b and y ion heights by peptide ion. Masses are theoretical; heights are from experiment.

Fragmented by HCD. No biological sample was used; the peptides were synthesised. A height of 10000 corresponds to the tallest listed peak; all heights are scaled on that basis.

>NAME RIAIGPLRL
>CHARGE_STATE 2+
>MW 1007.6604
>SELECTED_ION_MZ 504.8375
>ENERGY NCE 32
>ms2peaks
(132.102,2800) y1
(256.171,600) b5(2+)
(270.192,700) b2
(288.203,400) y2
(304.698,1500) b6(2+)
(341.230,1200) b3
(439.290,8999) b8(2+)
(454.314,4099) b4
(498.340,900) y4
(511.335,10000) b5
(555.361,3000) y5
(668.445,2100) y6
(721.472,5601) b7
(739.482,7500) y7
(852.567,6699) y8
END

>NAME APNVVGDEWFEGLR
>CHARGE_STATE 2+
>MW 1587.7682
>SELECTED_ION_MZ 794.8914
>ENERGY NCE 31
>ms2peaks
(169.097,1400) b2
(175.119,800) y1
(283.140,3401) b3
(288.203,100) y2
(345.224,1600) y3
(382.208,5098) b4
(474.267,600) y4
(481.277,1100) b5
(604.291,200) y10(2+)
(621.336,900) y5
(653.325,100) b7
(759.373,800) y13(2+)
(807.415,1500) y6
(936.457,2200) y7
(1051.484,1300) y8
(1108.506,10000) y9
(1207.574,8398) y10
(1306.643,1801) y11
(1420.686,1801) y12
END

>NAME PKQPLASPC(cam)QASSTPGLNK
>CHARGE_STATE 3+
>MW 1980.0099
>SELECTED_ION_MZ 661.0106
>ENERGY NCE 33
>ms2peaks
(147.113,500) y1
(226.155,3201) b2
(261.156,2000) y2
(264.661,400) y5(2+)
(354.214,3201) b3
(361.713,100) b7(2+)
(374.240,300) y3
(410.240,600) b8(2+)
(431.261,700) y4
(451.266,100) b4
(490.255,700) b9(2+)
(528.314,10000) y5
(554.284,1100) b10(2+)
(564.350,800) b5
(581.780,400) y11(2+)
(589.803,400) b11(2+)
(629.362,1700) y6
(630.306,2800) y12(2+)
(635.388,2200) b6
(673.822,600) y13(2+)
(716.394,2300) y7
(722.420,4199) b7
(803.426,6001) y8
(814.409,300) y16(2+)
(874.463,5498) y9
(979.503,800) b9
(1002.521,2000) y10
(1107.562,200) b10
(1162.552,900) y11
(1178.599,100) b11
(1259.605,500) y12
(1346.637,100) y13
END

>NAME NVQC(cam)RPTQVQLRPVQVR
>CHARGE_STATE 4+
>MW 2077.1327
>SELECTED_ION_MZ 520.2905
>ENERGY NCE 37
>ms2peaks
(175.119,1753) y1
(214.119,515) b2
(299.687,206) y5(2+)
(434.280,412) y7(2+)
(492.738,103) b8(2+)
(498.309,619) y8(2+)
(526.318,309) y13(3+)
(547.843,928) y9(2+)
(579.662,3196) y14(3+)
(598.367,1443) y5
(602.325,206) b15(3+)
(611.873,515) y10(2+)
(622.348,10000) y15(3+)
(655.371,1443) y16(3+)
(662.396,412) y11(2+)
(710.923,3196) y12(2+)
END

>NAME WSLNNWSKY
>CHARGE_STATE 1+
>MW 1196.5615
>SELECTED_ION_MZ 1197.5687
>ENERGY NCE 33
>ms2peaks
(274.119,6943) b2
(310.176,6943) y2
(397.208,4861) y3
(501.246,6807) b4
(583.287,7915) y4
(615.289,10000) b5
(697.330,7778) y5
(801.368,5415) b6
(811.373,7363) y6
(924.457,4722) y7
(1016.495,5415) b8
END

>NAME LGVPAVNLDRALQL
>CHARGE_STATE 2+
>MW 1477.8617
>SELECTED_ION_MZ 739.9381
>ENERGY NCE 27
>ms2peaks
(171.113,200) b2
(260.160,800) y2
(270.181,600) b3
(438.271,500) b5
(537.340,400) b6
(600.383,200) y5
(605.351,10000) y11(2+)
(610.362,100) b12(2+)
(654.885,600) y12(2+)
(674.391,400) b13(2+)
(715.410,500) y6
(828.494,400) y7
(942.537,1500) y8
(1041.605,800) y9
(1106.632,100) b11
(1112.642,400) y10
(1209.695,2500) y11
(1219.716,800) b12
END

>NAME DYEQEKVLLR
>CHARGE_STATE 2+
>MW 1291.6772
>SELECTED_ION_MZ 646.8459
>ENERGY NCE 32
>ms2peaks
(175.119,5200) y1
(279.098,7998) b2
(288.203,2700) y2
(314.729,200) y5(2+)
(401.287,6602) y3
(408.140,3501) b3
(443.279,1899) y7(2+)
(500.355,7402) y4
(507.801,6099) y8(2+)
(536.199,1100) b4
(589.332,7500) y9(2+)
(628.450,9102) y5
(665.241,1400) b5
(757.493,10000) y6
(793.336,300) b6
(885.552,8999) y7
(892.405,1300) b7
(1005.489,600) b8
(1014.594,6499) y8
(1118.573,200) b9
END